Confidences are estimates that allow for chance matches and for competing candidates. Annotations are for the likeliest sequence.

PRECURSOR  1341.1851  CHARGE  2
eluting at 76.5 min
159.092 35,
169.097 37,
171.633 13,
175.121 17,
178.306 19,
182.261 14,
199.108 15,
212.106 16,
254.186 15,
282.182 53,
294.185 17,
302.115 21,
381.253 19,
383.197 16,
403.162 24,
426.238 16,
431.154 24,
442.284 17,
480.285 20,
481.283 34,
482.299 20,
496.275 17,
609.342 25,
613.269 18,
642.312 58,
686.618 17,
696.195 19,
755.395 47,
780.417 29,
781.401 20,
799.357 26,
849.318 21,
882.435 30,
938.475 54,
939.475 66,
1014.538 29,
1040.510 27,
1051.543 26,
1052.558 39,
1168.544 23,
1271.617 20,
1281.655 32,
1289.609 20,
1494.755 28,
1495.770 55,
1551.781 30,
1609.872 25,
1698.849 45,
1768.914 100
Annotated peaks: 175.121 [y(1) +R], 609.342 [y(5)], 882.435 [y(8) +SDA], 1040.510 [y(10) +SA], 1168.544 [y(11) +Q], 1281.655 [y(12) +I], 1494.755 [y(14) +NV], 1551.781 [y(15) +G], 1698.849 [y(16) +F], 383.197 [b(4)], 496.275 [b(5) +I], 1495.770 [b(15)-H2O], 282.182 [internal PAI], 381.253 [internal PAIV]
Best candidate: VDPAIVDSSVFGNVIQSASDAAYISR [0.90]
Modifications: none | Formula: C117H185N31O41 | Calculated mass: 2680.3344 Da | Intensity explained: 30% | Bond coverage: 11 of 25 | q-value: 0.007 | Observed mass: 2680.356 Da | Order not fixed by the main ion series: V1-A4, V6-V10, N13-V14, S17-A18, S19-A21, A22-S25

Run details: Proteolytic enzyme: trypsin. MS instrument: Orbitrap Fusion Lumos.